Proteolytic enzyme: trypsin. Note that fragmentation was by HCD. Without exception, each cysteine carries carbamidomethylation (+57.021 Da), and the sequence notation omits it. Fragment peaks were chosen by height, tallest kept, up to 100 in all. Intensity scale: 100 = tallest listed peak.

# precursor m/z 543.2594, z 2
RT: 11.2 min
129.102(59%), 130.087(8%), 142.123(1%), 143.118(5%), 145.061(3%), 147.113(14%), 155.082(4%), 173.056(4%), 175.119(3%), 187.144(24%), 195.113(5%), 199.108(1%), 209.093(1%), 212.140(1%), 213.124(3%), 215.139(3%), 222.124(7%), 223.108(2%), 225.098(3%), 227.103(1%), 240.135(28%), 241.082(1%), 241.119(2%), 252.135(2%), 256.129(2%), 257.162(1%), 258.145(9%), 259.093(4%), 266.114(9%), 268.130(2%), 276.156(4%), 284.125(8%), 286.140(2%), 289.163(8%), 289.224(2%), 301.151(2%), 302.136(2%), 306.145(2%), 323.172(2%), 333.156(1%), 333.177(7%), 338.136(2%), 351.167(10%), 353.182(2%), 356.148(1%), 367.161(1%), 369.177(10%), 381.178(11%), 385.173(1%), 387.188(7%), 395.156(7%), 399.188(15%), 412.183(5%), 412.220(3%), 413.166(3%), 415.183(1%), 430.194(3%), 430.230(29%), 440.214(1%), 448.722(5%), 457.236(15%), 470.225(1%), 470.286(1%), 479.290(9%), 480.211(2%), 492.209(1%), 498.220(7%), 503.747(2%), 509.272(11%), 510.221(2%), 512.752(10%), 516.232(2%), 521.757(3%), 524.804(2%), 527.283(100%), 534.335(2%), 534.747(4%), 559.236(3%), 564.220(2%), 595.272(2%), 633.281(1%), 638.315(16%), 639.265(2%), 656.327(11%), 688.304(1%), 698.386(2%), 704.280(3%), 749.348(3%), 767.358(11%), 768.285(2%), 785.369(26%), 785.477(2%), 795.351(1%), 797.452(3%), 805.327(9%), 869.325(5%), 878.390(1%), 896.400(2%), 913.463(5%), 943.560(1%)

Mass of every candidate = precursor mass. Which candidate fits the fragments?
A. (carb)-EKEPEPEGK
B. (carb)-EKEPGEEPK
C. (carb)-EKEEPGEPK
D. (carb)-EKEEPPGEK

D fits best. Match counts for b and y ions: 10 for A, 8 for B, 11 for C and 13 for D.

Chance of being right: 0.99
Peak assignments:
129.10 → y1-H2O
130.09 → y1-NH3
145.06 → a1
147.11 → y1
155.08 → internal PG
173.06 → b1
195.11 → internal PP
199.11 → internal EP-CO
209.09 → internal EP-H2O
227.10 → internal EP
241.08 → internal EE-H2O
252.14 → internal PPG
258.15 → y2-H2O
259.09 → internal EE
276.16 → y2
284.13 → b2-NH3
301.15 → b2
333.18 → y3
338.14 → internal EEP-H2O
356.15 → internal EEP
369.18 → internal KEE-H2O
381.18 → internal EPPG
387.19 → internal KEE
412.18 → b3-H2O
412.22 → y4-H2O
413.17 → b3-NH3
430.19 → b3
430.23 → y4
448.72 → y8-NH3++
457.24 → y8++
509.27 → y5-H2O
527.28 → y5
534.75 → p-NH3++
559.24 → b4
638.32 → y6-H2O
639.27 → b5-NH3
656.33 → y6
767.36 → y7-H2O
785.37 → y7
913.46 → y8